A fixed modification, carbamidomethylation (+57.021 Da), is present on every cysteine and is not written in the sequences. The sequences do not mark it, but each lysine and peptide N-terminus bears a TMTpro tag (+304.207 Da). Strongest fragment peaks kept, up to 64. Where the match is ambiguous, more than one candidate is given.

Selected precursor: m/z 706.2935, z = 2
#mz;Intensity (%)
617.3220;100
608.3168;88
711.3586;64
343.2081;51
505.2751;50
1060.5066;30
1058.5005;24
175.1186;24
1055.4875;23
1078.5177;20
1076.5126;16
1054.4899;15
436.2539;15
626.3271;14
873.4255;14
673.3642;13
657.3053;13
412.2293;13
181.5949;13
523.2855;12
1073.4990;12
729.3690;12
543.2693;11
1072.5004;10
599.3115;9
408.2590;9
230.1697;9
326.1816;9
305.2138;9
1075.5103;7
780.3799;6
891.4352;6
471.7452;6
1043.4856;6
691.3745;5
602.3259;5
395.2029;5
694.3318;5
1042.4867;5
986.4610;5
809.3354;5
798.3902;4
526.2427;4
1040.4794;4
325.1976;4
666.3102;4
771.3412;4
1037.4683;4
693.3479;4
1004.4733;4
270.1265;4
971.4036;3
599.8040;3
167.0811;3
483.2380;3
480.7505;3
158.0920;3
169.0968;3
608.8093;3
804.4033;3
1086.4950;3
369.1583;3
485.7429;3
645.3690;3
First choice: MS(+79.97)PAMS(+79.97)PAR - very high
Modified residues: phosphorylation on S2 and phosphorylation on S6 | Mass error: -2.7 ppm | Intensity explained: 36% | Cleavages seen: 5 of 8 | Order taken from the database: P3-A4, M5-S6, P7-A8
Fragment ions: 175.1186: y(1), 343.2081: y(3), 809.3354: y(7), 436.2539: b(1), 771.3412: b(4), 158.0920: y(1)-NH3, 325.1976: y(3)-H2O, 326.1816: y(3)-NH3, 412.2293: y(4)-H3PO4, 543.2693: y(5)-H3PO4, 711.3586: y(7)-H3PO4, 505.2751: b(2)-H3PO4, 602.3259: b(3)-H3PO4, 673.3642: b(4)-H3PO4, 804.4033: b(5)-H3PO4, 971.4036: b(6)-H3PO4, 408.2590: a(1), 657.3053: p-H3PO4^2+, 305.2138: cleaved tag

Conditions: This one is from Mus musculus. Urea lysis, reduction/alkylation, Lys-C/trypsin digestion, TMT16plex (heart, kidney) or TMT11plex (liver) labelling with pooled reference channel, Fe-NTA phosphopeptide enrichment; nanoLC on Orbitrap Eclipse/Lumos, SPS-MS3, FAIMS. Sample conditions: strain: Collaborative Cross strains (mixed in multiplex); material: heart; treatment: fasted 6 hours; extract: Fe-NTA phosphopeptide enrichment; multiplexed samples: male and female mice of 58 Collaborative Cross strains plus pooled reference. Digestion was done with trypsin. Peptides were fragmented with HCD.